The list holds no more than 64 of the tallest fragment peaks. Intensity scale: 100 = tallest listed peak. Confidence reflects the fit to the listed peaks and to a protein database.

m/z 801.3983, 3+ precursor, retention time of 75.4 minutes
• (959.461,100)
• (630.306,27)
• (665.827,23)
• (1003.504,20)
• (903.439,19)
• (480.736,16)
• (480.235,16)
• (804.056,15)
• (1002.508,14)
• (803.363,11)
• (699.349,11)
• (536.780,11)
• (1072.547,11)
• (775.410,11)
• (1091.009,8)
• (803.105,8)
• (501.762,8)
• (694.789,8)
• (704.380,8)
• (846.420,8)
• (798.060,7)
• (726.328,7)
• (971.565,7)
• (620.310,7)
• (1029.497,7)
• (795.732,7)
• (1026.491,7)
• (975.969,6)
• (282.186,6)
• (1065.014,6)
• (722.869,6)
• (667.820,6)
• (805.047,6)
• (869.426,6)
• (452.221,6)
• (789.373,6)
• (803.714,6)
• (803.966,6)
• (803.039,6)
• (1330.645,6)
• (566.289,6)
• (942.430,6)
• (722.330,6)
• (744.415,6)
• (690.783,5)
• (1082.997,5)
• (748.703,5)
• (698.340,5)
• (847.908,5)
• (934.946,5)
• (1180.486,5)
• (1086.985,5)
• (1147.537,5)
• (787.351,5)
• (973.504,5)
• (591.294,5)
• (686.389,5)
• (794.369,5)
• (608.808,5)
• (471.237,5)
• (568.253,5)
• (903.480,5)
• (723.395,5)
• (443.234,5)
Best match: YHAVDLFGVQEALPNQMNDIK
Confidence: 90%
Calculated mass: 2401.1736 Da; Explained intensity: 50%; Bonds covered: 9 of 20; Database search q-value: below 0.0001; Precursor neutral mass: 2401.173 Da
Fragment annotation: 452.221: b8^2, 471.237: b4, 480.235: y8^2, 480.736: y8^2 isotope, 501.762: b9^2, 536.780: y9^2, 568.253: b5-H2O, 620.310: y5, 630.306: b11^2, 665.827: b12^2, 699.349: b6, 795.732: prec-NH3^3, 846.420: b7, 903.439: b8, 942.430: y8-NH3, 959.461: y8, 1002.508: b9, 1072.547: y9, 1330.645: b12

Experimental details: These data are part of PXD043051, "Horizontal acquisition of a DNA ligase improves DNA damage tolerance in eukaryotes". Species: Adineta vaga. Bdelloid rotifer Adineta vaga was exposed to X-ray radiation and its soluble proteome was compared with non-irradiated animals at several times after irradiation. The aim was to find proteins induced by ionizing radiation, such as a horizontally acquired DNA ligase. Experimental condition: material: whole animal soluble protein extract. The proteins were cleaved with trypsin. Measured on timsTOF Pro.